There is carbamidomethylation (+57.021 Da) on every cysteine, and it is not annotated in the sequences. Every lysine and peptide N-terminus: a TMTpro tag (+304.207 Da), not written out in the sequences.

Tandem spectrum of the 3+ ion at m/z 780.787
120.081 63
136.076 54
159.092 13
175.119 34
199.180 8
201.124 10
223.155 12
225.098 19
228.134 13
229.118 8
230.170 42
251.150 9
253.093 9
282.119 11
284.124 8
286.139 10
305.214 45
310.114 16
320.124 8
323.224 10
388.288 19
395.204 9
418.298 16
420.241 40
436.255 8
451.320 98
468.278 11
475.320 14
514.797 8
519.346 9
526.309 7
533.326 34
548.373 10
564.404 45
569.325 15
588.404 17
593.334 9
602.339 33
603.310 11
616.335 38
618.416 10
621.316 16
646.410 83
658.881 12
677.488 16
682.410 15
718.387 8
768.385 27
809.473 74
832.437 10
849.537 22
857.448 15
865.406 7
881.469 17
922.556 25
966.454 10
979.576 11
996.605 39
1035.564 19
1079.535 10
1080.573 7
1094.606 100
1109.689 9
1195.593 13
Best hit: DILYIGDHIFGDILK, probability 99%
Molecular formula: C98[13C]14H176N20[15N]4O29
Backbone bonds with an ion: 13 of 14
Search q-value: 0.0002
Fragment annotation: 451.320 y1, 564.404 y2, 677.488 y3, 849.537 y5, 996.605 y6, 1109.689 y7, 420.241 b1, 533.326 b2, 646.410 b3, 809.473 b4, 922.556 b5, 979.576 b6, 1094.606 b7, 616.335 b8^2, 832.437 b12^2, 618.416 a3, 201.124 DI-CO internal, 223.155 HI-CO internal, 225.098 DH-CO internal, 229.118 DI internal, 251.150 HI internal, 253.093 DH internal, 286.139 IGD internal, 310.114 GDH internal, 320.124 FGD internal, 120.081 immonium F, 136.076 immonium Y, 305.214 cleaved tag

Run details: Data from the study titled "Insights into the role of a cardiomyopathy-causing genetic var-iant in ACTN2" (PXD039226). Taxon: Mus musculus. Conditions of this sample: strain: C57BL/6J; material: embryonic heart ventricle; time: embryonic day 15.5; multiplexed genotypes: wild type and homozygous Actn2 p.Met228Thr (6 each). Proteins were proteolysed with trypsin. Source instrument: Q Exactive HF.